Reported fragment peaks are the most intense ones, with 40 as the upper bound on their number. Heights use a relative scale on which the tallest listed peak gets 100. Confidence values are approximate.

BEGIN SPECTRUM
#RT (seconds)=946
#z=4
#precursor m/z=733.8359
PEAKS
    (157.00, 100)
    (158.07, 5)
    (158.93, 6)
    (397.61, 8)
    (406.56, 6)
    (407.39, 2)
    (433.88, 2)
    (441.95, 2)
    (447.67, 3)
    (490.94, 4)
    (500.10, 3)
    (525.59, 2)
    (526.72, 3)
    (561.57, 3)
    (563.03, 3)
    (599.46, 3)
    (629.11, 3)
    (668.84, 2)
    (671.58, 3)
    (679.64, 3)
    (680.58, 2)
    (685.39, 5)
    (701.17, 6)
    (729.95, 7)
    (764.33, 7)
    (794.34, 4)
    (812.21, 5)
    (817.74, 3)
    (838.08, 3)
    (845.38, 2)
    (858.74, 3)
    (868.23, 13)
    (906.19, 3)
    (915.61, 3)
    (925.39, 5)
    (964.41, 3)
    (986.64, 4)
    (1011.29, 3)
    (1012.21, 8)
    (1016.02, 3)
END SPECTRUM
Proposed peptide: RQHSSESVSSINSATSHSSIGSGNDADSK
Confidence in the match: highly likely, 90%
Competing matches: none found
PTMs: none
Calculated monoisotopic mass: 2931.3191 Da
Error: -1.6 ppm
Share of listed intensity explained: 5%
Cleavages seen: 1 of 28
Source protein: Neuron navigator 3 (Nav3, Q80TN7)
Protein's organism: Mus musculus
Neutral mass: 2931.314 Da
Fragment assignments: 868.23 is y18^2

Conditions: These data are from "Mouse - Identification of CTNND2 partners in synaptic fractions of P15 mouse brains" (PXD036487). Organism: Mus musculus. The study seeks binding partners of the synaptic protein CTNND2 (delta-catenin) in developing synapses. Synaptic membrane fractions from postnatal day 15 mouse brains were immunoprecipitated with an anti-CTNND2 antibody or control rabbit IgG, and the bound proteins were identified by LC-MS/MS. Protease used: trypsin. Which instrument and fragmentation? Orbitrap Fusion and HCD. Expect fragment mass errors of up to 0.5 m/z.